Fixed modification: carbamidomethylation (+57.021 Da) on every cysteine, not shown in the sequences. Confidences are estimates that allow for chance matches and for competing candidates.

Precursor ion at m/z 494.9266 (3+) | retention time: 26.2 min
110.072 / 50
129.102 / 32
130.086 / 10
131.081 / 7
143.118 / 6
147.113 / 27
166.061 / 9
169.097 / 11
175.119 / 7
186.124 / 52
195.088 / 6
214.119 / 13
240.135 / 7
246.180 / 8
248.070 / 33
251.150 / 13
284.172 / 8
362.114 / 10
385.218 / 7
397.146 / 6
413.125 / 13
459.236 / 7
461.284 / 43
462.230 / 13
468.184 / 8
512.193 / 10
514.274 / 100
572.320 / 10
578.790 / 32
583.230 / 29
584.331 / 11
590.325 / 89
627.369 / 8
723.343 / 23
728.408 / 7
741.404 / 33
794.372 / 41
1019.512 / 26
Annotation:
| m/z | ion |
|---|---|
| 147.113 | y1 +K |
| 461.284 | y4 +SAR |
| 590.325 | y5 +E |
| 1019.512 | y10 |
| 578.790 | y11^2 +H |
| 214.119 | b2 +NV |
| 723.343 | b7 |
| 794.372 | b8 +A |
| 129.102 | y1-H2O |
| 130.086 | y1-NH3 |
| 572.320 | y5-H2O |
| 186.124 | a2 |
| 195.088 | int. HG |
| 251.150 | int. IH |
| 397.146 | int. HGSD |
| 110.072 | imm(H) |
Ranking:
1. NVIHGSDAVESARK, probability 99%
PTMs: none | Elemental formula: C61H103N21O22 | Precursor mass error: -0.5 ppm | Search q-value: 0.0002 | Order not fixed by the main ion series: N1-V2, G5-D7, S11-R13

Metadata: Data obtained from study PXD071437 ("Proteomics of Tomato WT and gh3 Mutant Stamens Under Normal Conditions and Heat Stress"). organism=Solanum lycopersicum. Conditions of this sample: strain: Micro-Tom; material: stamens from 10 mm floral buds. The digest was prepared with trypsin. The mass spectrometer used for acquisition was Q Exactive.